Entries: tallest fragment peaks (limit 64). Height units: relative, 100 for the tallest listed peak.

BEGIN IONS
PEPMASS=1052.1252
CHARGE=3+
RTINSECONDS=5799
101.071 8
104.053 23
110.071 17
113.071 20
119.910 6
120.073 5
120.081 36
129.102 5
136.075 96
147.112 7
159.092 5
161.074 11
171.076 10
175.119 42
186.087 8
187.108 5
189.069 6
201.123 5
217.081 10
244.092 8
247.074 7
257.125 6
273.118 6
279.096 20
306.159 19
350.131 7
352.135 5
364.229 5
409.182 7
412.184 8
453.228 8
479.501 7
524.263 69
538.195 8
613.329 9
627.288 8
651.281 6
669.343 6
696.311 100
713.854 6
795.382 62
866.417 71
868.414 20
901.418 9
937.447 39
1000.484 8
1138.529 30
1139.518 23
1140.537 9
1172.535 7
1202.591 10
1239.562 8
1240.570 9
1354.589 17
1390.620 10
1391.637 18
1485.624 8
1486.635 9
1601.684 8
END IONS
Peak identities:
ion	m/z
y1	175.119
y2	306.159
y3	453.228
y4	524.263
y6	696.311
y7	795.382
y8	866.417
y9	937.447
y11	1139.518
y12	1240.570
y14	1486.635
b2	189.069
b3	352.135
b5	538.195
b6	651.281
b8	901.418
b9	1000.484
b11	1172.535
b13	1390.620
a2	161.074
int(DT)	217.081
int(GDA)	244.092
int(DM)	247.074
int(YD)	279.096
int(YDA)	350.131
int(HVGD)	409.182
immonium M	104.053
immonium H	110.071
immonium F	120.081
immonium Y	136.075
ID: GMYDAIIHVGDFAYDMDTSN(+0.98)AAVGDAFMR (confidence 25%); or GMYDAIIHVGDFAYDMDTSNAAVGDAFMR via the M+1 peak (confidence 15%)
A deamidated peptide is hard to tell from a heavier isotope of the unmodified one.
Measured neutral mass: 3153.354 Da

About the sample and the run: Organism: Drosophila melanogaster. Protease for the digest: trypsin. The spectra come from Q Exactive, and fragmentation was by HCD.